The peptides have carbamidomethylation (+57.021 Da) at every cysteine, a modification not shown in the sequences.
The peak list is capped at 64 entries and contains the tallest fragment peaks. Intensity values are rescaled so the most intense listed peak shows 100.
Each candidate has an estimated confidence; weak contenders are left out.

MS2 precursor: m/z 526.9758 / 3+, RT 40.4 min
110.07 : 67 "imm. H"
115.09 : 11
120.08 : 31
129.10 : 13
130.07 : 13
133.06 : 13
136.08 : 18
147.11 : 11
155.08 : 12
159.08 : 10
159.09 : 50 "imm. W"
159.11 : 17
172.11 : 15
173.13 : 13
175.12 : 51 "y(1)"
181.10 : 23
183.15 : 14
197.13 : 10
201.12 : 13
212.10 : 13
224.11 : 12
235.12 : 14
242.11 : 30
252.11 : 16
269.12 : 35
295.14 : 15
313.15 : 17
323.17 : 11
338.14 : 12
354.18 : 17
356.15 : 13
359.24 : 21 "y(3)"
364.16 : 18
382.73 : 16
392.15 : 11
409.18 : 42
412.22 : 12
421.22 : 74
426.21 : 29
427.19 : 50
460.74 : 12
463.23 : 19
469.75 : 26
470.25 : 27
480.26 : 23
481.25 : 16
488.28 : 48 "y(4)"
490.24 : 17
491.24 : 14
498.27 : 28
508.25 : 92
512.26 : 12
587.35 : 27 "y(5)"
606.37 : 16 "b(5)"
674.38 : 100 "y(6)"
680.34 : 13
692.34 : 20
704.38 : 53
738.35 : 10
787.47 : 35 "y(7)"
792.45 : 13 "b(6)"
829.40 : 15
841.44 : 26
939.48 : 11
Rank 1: KVHQLWLSVEALR
ID confidence: confident, 99%
Runners-up: none
PTMs: none
Formula: C73H119N21O18
Taxon: Bos taurus
Observed mass: 1577.906 Da
Residues whose order the peaks leave open: K1-L5, A11-L12

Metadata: Sample: Bos taurus. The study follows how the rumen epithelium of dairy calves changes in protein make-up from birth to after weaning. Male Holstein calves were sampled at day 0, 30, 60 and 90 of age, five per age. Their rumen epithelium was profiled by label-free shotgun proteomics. The sample: strain: Holstein; material: rumen epithelium. The protease here was trypsin. Measured on Q Exactive HF (HCD).